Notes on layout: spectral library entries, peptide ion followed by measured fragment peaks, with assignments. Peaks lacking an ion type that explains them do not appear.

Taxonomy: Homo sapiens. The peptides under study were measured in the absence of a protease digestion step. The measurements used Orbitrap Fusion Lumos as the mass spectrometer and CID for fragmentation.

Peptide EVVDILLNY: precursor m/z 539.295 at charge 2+
182.08|10.8 "y1"
201.12|1.2 "a2"
211.11|1.0 "b2-H2O"
215.10|1.1 "int. VD"
228.13|2.9 "int. LN"
229.12|1.1 "b2"
278.11|4.0 "y2-H2O"
279.10|6.9 "y2-NH3"
296.12|33.2 "y2"
310.18|8.3 "b3-H2O"
328.19|2.8 "b3"
392.18|6.7 "y3-NH3"
409.21|40.5 "y3"
425.20|37.4 "b4-H2O"
443.21|3.4 "b4"
505.26|4.9 "y4-NH3"
522.29|100.0 "y4"
556.30|46.5 "b5"
635.38|7.3 "y5"
651.37|16.1 "b6-H2O"
669.38|45.8 "b6"
733.38|1.1 "y6-NH3"
750.40|14.3 "y6"
764.45|7.1 "b7-H2O"
782.47|44.6 "b7"
849.47|7.8 "y7"
878.50|2.3 "b8-H2O"
879.48|9.1 "b8-NH3"
896.51|31.2 "b8"
Match confidence: confident, 99%

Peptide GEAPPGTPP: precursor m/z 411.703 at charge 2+
159.08|10.4 "a2"
187.07|31.5 "b2"
213.12|92.5 "y2"
240.10|1.2 "b3-H2O"
258.11|45.2 "b3"
314.17|6.3 "y3"
355.16|37.6 "b4"
371.19|3.4 "y4"
450.23|3.2 "y5-H2O"
452.21|5.3 "b5"
468.24|38.5 "y5"
509.23|6.4 "b6"
547.29|30.0 "y6-H2O"
565.30|58.7 "y6"
592.27|20.0 "b7-H2O"
610.28|100.0 "b7"
618.32|30.2 "y7-H2O"
636.34|9.3 "y7"
707.33|2.9 "b8"
Match confidence: confident, 98%

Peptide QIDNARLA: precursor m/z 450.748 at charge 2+
203.14|10.0 "y2"
214.15|3.8 "a2"
224.14|10.1 "b2-H2O"
225.12|2.6 "b2-NH3"
242.15|2.6 "b2"
330.18|4.2 "y6 2+"
339.17|17.8 "b3-H2O"
340.15|3.6 "b3-NH3"
340.68|22.1 "b6-H2O 2+"
359.24|29.8 "y3"
397.22|9.3 "b7-H2O 2+"
397.71|7.6 "b7-NH3 2+"
406.23|18.5 "b7 2+"
430.28|22.6 "y4"
454.19|3.7 "b4-NH3"
525.23|23.7 "b5-NH3"
527.29|3.6 "y5-NH3"
544.32|34.0 "y5"
642.32|7.4 "y6-NH3"
659.35|100.0 "y6"
681.33|28.4 "b6-NH3"
794.41|14.8 "b7-NH3"
Match confidence: confident, 99%

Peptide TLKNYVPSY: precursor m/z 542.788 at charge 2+
182.08|12.4 "y1"
348.16|5.7 "y3-H2O"
366.17|80.6 "y3"
377.18|6.6 "int. NYV"
465.23|2.7 "y4"
620.34|4.8 "b5"
702.39|2.8 "b6-NH3"
719.41|100.0 "b6"
870.44|9.3 "y7"
Match confidence: probable, 95%